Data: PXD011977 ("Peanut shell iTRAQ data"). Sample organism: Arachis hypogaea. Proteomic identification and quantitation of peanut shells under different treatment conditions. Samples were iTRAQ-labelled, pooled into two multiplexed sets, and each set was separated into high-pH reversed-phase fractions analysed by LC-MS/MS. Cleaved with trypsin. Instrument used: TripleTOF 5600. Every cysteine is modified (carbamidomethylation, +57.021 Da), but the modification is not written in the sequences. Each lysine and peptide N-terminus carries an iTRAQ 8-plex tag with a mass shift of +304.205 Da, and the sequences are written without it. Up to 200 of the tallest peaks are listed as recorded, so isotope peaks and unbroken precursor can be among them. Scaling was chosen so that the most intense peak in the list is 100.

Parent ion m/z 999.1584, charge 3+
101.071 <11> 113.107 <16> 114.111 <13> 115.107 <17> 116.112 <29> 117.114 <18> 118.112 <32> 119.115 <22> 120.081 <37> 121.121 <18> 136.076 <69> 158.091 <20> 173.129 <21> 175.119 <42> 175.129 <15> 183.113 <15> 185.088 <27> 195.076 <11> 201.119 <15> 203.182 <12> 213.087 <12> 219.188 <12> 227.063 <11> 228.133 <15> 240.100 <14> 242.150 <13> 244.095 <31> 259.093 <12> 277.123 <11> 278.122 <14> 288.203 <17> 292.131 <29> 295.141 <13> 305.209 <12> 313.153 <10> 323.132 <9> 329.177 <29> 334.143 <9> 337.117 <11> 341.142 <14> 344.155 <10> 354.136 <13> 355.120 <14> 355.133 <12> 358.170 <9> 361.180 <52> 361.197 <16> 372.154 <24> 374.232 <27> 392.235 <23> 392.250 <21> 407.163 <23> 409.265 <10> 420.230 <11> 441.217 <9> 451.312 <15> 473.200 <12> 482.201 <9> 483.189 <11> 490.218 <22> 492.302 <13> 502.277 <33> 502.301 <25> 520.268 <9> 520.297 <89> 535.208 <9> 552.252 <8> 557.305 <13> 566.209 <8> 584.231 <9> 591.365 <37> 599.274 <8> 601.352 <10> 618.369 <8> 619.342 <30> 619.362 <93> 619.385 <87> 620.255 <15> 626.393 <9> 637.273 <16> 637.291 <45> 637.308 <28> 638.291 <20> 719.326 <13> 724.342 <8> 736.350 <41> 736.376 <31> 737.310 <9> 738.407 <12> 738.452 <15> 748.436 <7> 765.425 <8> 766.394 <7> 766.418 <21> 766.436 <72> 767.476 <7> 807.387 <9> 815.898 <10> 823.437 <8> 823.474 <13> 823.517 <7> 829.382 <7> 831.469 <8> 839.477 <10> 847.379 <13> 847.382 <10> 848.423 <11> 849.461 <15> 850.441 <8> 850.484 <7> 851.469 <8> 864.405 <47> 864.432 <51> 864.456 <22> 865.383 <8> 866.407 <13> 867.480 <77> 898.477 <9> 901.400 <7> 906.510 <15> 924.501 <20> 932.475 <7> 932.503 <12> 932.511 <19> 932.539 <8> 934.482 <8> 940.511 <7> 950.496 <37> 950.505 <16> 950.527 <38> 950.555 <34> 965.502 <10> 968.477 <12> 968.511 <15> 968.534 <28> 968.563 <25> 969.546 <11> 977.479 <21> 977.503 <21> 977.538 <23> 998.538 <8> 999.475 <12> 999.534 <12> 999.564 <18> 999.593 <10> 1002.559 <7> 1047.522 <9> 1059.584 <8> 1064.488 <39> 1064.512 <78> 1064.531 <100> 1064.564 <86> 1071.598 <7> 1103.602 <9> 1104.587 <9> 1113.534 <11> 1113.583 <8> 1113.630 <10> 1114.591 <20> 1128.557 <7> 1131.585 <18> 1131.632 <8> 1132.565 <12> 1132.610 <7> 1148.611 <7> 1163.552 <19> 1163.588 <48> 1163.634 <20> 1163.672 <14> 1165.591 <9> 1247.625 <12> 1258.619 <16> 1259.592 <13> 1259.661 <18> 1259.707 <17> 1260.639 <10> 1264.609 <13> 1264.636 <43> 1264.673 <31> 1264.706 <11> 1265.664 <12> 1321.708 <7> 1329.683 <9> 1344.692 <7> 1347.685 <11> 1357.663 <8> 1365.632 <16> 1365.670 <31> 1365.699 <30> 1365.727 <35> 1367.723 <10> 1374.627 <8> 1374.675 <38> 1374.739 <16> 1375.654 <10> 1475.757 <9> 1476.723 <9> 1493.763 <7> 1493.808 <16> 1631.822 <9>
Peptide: SQVFTTYQDQQTTVSIQVFEGER
ID confidence: 99%
Formula: C124[13C]7H203N34[15N]O45 | Calculated monoisotopic mass: 2994.4877 Da | Precursor mass error: -11.5 ppm | Intensity explained: 42% | Bond coverage: 21 of 22 | Order taken from the database: G21-E22
Interpreted peaks:
- imm Q, 101.07
- reporter ion, 113.11
- reporter ion, 114.11
- reporter ion, 115.11
- reporter ion, 116.11
- reporter ion, 117.11
- reporter ion, 118.11
- reporter ion, 119.12
- reporter ion, 121.12
- imm Y, 136.08
- y1-NH3, 158.09
- y1, 175.12
- internal-QV, 228.13
- internal-IQ, 242.15
- intact tag, 305.21
- y3-NH3, 344.16
- internal-QQT, 358.17
- y3, 361.18
- b1, 392.25
- y4-NH3, 473.20
- y4, 490.22
- a2, 492.30
- b2-H2O, 502.30
- b2, 520.30
- internal-YQDQ, 535.21
- a3, 591.37
- b3-H2O, 601.35
- b3, 619.36
- y5-NH3, 620.26
- y5, 637.29
- y5 iso1, 638.29
- y6-NH3, 719.33
- y6, 736.35
- b4-H2O, 748.44
- b4, 766.44
- y7-NH3, 847.38
- b5-H2O, 849.46
- b5-NH3, 850.44
- y7, 864.43
- b5, 867.48
- b6-H2O, 950.53
- b6, 968.53
- b6 iso1, 969.55
- y8, 977.50
- y9-NH3, 1047.52
- y9, 1064.53
- a7, 1103.60
- b7-H2O, 1113.58
- b7-NH3, 1114.59
- b7, 1131.59
- y10, 1163.59
- y11-NH3, 1247.63
- b8, 1259.66
- y11, 1264.64
- y12-H2O, 1347.69
- b9-NH3, 1357.66
- y12, 1365.70
- b9, 1374.68
- y13-H2O, 1475.76
- y13-NH3, 1476.72
- y13, 1493.76